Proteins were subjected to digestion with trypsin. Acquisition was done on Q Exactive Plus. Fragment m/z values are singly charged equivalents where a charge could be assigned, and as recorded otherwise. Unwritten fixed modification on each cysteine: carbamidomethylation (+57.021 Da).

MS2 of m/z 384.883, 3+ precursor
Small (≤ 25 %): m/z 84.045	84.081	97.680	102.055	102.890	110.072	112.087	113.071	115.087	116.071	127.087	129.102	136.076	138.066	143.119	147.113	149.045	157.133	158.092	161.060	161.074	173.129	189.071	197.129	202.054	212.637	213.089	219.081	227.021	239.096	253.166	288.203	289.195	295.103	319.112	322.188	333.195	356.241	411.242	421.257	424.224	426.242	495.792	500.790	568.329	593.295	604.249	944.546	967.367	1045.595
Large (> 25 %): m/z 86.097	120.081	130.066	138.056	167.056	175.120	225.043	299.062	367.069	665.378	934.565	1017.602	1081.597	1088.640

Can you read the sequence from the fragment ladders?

The precursor m/z of 384.883 at charge 3+ translates to a neutral mass of 1151.627 Da.

The y ladder begins at 19.018 (water plus a proton) and is read from the C-terminus:
y1 175.120: +156.102 = R
y2 322.188: +147.068 = F
y3 421.257: +99.069 = V
y4 568.329: +147.072 = F
y5 665.378: +97.049 = P
y7 934.565: +269.187 = a gap that could be L/I + R
y8 1081.597: +147.032 = M(+15.99)
Remainder from the last y ion to MH+: 71.04 = A

Combined: AM(ox)<gap 269.187>PFVFR. These steps give only the mass of each gap.

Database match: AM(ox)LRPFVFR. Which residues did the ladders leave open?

LR accounts for the 269.187 gap (calc. 269.185).
Calculated mass 1151.627 Da; observed 1151.627 Da.

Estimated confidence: 0.99
Ion assignments: 86.10 is imm. L/I, 112.09 is imm. R-NH3, 120.08 is imm. F, 158.09 is y1-NH3, 175.12 is y1, 219.08 is b2, 322.19 is y2, 333.20 is y5++, 411.24 is y6++, 421.26 is y3, 568.33 is y4, 665.38 is y5, 934.57 is y7, 1017.60 is y8-CH4SO, 1081.60 is y8